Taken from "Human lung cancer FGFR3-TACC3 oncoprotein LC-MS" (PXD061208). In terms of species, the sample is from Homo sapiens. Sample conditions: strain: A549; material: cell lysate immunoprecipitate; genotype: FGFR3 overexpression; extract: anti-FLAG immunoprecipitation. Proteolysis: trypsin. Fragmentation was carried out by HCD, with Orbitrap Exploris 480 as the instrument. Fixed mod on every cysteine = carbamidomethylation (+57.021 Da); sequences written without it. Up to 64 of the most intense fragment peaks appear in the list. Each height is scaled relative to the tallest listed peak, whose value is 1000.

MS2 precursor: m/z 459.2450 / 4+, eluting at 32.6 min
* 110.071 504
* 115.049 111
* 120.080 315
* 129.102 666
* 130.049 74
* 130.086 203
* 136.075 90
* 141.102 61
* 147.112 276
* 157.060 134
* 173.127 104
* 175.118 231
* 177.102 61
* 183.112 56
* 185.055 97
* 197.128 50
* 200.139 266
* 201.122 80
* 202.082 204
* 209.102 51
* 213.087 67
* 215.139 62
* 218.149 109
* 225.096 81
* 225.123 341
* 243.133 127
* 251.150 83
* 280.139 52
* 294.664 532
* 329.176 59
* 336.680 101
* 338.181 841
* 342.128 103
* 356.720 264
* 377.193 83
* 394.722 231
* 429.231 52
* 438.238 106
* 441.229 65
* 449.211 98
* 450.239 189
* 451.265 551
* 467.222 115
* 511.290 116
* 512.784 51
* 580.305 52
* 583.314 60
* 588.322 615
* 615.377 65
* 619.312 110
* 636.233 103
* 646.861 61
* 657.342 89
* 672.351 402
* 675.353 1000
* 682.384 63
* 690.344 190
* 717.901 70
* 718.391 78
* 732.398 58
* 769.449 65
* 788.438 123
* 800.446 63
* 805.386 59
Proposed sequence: SNTPAAHLEIKPDELAK (confidence 0.99)
Modified residues: none; Chemical formula: C80H132N22O27; Error: -6.7 ppm; Matched intensity: 32%; Bonds covered: 9 of 16; From protein: SPATS2-like protein (SPATS2L, Q9NUQ6); Residues: 199-215; Observed mass: 1832.951 Da; Order taken from the database: S1-N2, H7-I10, P12-L15
Identified fragments: 147.112 is y1+; 218.149 is y2+; 672.351 is y6+; 336.680 is y6++; 800.446 is y7+; 646.861 is y11++; 682.384 is y12++; 717.901 is y13++; 511.290 is y14+++; 202.082 is b2+; 129.102 is y1-H2O+; 130.086 is y1-NH3+; 200.139 is y2-H2O+; 201.122 is y2-NH3+; 512.784 is y9-H2O++; 185.055 is b2-NH3+; 280.139 is int. AAH; 342.128 is int. PDE; 377.193 is int. PAAH; 619.312 is int. PAAHLE; 110.071 is imm. H